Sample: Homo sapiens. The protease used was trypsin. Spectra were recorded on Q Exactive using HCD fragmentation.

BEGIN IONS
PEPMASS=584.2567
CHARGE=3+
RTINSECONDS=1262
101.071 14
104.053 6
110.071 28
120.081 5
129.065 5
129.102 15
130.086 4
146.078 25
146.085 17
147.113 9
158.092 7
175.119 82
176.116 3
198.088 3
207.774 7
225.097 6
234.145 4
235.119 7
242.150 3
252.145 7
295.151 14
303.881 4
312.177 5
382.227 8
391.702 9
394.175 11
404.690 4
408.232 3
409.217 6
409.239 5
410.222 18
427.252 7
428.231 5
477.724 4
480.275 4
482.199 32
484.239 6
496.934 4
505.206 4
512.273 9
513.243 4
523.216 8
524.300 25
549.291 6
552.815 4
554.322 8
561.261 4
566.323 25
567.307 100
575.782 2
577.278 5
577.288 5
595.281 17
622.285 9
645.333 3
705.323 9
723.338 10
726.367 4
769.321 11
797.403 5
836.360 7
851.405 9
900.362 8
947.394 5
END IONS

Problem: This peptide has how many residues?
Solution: 15 residues in total.

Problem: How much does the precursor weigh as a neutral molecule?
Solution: First m/z − 1.00728, then × 3: 1749.748 Da.

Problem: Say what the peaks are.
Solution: 101.071: immonium Q; 104.053: immonium M; 110.071: immonium H; 129.102: y1-H2O; 130.086: y1-NH3; 147.113: y1; 225.097: b2; 234.145: y2; 394.175: y3; 482.199: b5; 505.206: y4-H2O; 523.216: y4; 577.278: b6-H2O; 595.281: b6; 622.285: y5; 705.323: b7-H2O; 723.338: b7; 769.321: y6; 836.360: y7-CH4SO; 851.405: b8; 900.362: y7

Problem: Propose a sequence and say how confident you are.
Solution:
  HSAGELQQMM[Oxidation]VEC[Carbamidomethyl]SK (prob. 95%)
  HSAGELQQM[Oxidation]MVEC[Carbamidomethyl]SK (prob. 5%)

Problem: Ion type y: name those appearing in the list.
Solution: y1, y2, y3, y4, y5, y6 and y7.